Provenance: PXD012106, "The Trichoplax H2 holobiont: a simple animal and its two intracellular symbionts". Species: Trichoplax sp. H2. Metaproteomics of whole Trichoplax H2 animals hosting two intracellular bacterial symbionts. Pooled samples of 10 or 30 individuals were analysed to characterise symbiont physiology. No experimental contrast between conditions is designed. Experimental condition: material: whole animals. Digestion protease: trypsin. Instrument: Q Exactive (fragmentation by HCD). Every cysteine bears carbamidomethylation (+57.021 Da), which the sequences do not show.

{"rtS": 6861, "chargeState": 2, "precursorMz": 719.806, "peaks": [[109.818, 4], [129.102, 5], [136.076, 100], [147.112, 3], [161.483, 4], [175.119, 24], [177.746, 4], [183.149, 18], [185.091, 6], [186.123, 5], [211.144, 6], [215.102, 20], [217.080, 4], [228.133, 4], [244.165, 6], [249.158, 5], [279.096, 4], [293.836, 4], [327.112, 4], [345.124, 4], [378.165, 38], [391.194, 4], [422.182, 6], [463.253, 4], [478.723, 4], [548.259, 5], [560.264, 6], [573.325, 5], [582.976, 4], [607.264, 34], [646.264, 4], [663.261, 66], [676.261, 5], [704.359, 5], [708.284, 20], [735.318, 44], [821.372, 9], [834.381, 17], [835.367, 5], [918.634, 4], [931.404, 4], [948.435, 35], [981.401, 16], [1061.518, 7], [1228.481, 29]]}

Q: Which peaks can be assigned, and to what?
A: 175.119 -> y(1) | 548.259 -> y(4) | 708.284 -> y(5) | 821.372 -> y(6) | 981.401 -> y(7) | 663.261 -> y(10)^2 | 211.144 -> b(2) | 183.149 -> a(2) | 327.112 -> internal-PSC-H2O | 345.124 -> internal-PSC

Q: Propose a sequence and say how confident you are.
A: {"LPSCCLCCNVR": "99%"}
Probably mixed in: VDYINVQGQSCR, charge 2, m/z 719.84; its peaks: 215.102 -> b(2) | 378.165 -> b(3) | 422.182 -> y(3) | 607.264 -> y(5) | 704.359 -> b(6) | 735.318 -> y(6) | 834.381 -> y(7) | 1061.518 -> y(9)